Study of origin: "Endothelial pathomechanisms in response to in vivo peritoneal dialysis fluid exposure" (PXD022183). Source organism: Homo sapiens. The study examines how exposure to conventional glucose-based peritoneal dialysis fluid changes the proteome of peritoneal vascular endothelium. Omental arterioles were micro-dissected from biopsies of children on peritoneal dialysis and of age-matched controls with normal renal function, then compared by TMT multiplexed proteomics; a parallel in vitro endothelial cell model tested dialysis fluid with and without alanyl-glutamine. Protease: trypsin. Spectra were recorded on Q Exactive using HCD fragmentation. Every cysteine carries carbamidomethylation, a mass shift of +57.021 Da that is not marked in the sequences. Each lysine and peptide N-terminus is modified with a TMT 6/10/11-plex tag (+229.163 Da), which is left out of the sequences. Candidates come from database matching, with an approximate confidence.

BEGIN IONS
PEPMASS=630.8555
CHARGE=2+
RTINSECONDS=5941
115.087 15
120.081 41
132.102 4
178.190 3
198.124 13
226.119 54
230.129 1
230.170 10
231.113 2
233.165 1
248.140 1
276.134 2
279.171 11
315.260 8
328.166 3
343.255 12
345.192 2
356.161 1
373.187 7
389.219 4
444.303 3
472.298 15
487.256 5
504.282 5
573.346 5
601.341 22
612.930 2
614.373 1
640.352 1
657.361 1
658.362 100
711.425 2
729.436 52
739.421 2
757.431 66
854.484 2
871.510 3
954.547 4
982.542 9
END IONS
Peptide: IEEGVPQFL
Certainty: very strong, 99%
Theoretical neutral mass: 1259.6964 Da; Error: +0.0 ppm; Matched intensity: 92%; Specificity: one end was not made by the enzyme; Order not shown by the fragments: none
Interpreted peaks: 658.362 is b4, 757.431 is b5, 226.119 is int PQ, 729.436 is a5, 120.081 is Imm-F, 601.341 is b3, 472.298 is b2, 198.124 is int PQ-CO, 343.255 is b1, 279.171 is y2, 230.170 is tag ion, 982.542 is b7, 315.260 is a1, 373.187 is int PQF, 573.346 is a3, 504.282 is y4, 487.256 is y4-NH3, 954.547 is a7, 389.219 is y3-H2O, 132.102 is y1, 444.303 is a2, 739.421 is b5-H2O, 854.484 is b6, 276.134 is int QF, 248.140 is int QF-CO, 640.352 is b4-H2O